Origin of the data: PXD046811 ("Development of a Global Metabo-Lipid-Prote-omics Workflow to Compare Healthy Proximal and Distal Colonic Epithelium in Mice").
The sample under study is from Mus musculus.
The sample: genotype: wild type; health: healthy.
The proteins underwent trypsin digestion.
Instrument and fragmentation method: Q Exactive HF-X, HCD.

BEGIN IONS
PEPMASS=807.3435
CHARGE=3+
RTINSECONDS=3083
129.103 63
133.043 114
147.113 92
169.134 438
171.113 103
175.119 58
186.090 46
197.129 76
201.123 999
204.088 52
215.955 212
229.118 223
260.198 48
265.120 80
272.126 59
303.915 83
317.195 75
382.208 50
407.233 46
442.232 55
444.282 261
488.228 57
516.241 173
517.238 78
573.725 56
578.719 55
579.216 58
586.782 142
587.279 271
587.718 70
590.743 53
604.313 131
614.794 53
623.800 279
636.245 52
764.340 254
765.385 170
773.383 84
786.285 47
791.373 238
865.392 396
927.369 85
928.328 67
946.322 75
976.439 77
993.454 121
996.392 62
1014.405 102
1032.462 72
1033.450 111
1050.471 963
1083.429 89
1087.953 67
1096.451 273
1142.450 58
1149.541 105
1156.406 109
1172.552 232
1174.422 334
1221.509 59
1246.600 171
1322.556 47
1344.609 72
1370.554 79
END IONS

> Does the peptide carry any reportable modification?
Reportable modification: yes; carbamidomethylation on C4, carbamidomethylation on C10, carbamidomethylation on C16 and carbamidomethylation on C17.

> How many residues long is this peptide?
The peptide is 21 residues long.

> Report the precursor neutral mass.
Evaluating 3 × (m/z − 1.00728) gives 2419.009 Da.

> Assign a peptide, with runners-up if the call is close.
DIGC[Carbamidomethyl]DQHTSC[Carbamidomethyl]PVGQTC[Carbamidomethyl]C[Carbamidomethyl]PSLK [99%]

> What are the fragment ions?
{"201.123": "a2", "1050.471": "y9", "169.134": "internal-PV-CO", "865.392": "y7", "1174.422": "b10", "623.800": "y11++", "1096.451": "y19++", "587.279": "y5-NH3", "444.282": "y4", "764.340": "y6", "229.118": "b2", "1246.600": "y11", "604.313": "y5", "993.454": "y8", "133.043": "imm. C(cam)", "1033.450": "y9-NH3", "1156.406": "b10-H2O", "1149.541": "y10", "171.113": "internal-IG", "1014.405": "b9", "147.113": "y1", "927.369": "b8", "1370.554": "b12", "197.129": "internal-PV", "1032.462": "y9-H2O", "587.718": "b10++", "1087.953": "y19-NH3++", "129.103": "y1-H2O", "996.392": "b9-H2O", "579.216": "b10-H2O++ isotope", "488.228": "y8-H2O++", "578.719": "b10-H2O++", "614.794": "y11-H2O++", "636.245": "b11++", "382.208": "internal-PVGQ", "260.198": "y2", "186.090": "internal-GQ"}

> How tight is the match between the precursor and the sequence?
The calculated value is m/z 807.3414, and the resulting error is +2.6 ppm.

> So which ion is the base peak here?
The annotation at m/z 201.123 is a2, which stands for the first 2 residues (DI), charge 1+, minus CO.

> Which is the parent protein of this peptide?
Progranulin (Grn, P28798), residues 439 to 459.